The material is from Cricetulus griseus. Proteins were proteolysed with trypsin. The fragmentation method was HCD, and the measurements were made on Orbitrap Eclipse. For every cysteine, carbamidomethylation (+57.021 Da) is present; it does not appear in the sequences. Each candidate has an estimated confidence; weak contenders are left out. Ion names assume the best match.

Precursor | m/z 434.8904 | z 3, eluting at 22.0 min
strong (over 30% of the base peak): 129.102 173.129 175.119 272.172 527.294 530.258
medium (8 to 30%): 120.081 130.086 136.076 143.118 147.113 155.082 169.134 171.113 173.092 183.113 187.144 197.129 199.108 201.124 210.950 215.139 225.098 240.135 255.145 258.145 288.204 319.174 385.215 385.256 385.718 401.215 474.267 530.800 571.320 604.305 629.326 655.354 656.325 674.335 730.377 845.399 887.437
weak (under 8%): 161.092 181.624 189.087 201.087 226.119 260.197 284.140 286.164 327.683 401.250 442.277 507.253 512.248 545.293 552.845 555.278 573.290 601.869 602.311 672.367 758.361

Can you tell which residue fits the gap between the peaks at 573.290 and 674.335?
The residue mass of threonine (T) is 101.048, which matches the gap of 101.045.

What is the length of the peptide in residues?
11 residues in total.

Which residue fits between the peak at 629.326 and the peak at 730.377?
The peaks are 101.051 apart, matching threonine (T) with residue mass 101.048.

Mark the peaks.
173.129 [a2], 175.119 [y1], 183.113 [b2-H2O], 201.124 [b2], 255.145 [y2-NH3], 272.172 [y2], 401.215 [y3], 512.248 [y4-H2O], 530.258 [y4], 545.293 [a5], 555.278 [b5-H2O], 573.290 [b5], 629.326 [y5], 656.325 [b6-H2O], 674.335 [b6], 730.377 [y6], 845.399 [y7]

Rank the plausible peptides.
SLEKDTVEEPR
Confidence: 99%
Likely co-fragmented peptide: TSTKPWPSTSGR, 3+, precursor 435.56. Ions: 189.087 [b2], 319.174 [y3], 507.253 [y5], 604.305 [y6], 887.437 [y8]